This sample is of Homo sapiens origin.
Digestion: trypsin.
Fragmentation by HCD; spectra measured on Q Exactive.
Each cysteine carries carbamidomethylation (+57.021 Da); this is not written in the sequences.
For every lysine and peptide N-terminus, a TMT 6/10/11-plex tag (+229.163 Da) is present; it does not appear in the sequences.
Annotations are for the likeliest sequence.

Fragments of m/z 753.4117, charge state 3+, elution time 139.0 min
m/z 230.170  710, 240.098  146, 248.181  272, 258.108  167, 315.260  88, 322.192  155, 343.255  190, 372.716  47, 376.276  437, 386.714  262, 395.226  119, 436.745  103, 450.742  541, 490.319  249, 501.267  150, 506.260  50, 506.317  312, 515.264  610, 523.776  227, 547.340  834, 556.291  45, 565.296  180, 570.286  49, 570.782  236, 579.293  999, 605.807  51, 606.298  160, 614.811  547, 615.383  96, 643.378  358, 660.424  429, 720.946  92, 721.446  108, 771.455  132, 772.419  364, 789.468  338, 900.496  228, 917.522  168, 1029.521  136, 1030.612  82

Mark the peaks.
y1 = 376.276, y2 = 490.319, y3 = 547.340, y4 = 660.424, y5 = 789.468, y6 = 917.522, y7 = 1030.612, b1 = 343.255, b2 = 506.317, b3 = 643.378, b3^2 = 322.192, b4 = 772.419, b4^2 = 386.714, b5^2 = 450.742, b6 = 1029.521, b6^2 = 515.264, b7^2 = 579.293, b8^2 = 614.811, y5-H2O = 771.455, b6-H2O^2 = 506.260, b7-H2O^2 = 570.286, b7-NH3^2 = 570.782, b8-H2O^2 = 605.807, b8-NH3^2 = 606.298, a1 = 315.260, a3 = 615.383, internal-EQ-H2O = 240.098, internal-EQ = 258.108, whole tag = 230.170

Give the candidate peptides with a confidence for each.
IYHEQEQALQELGNK, probability 0.99

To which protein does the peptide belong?
RUN and FYVE domain-containing protein 2 (RUFY2, Q8WXA3), residues 500 to 514.

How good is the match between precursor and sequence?
Using the theoretical m/z of 753.4109, one obtains an error of +1.1 ppm.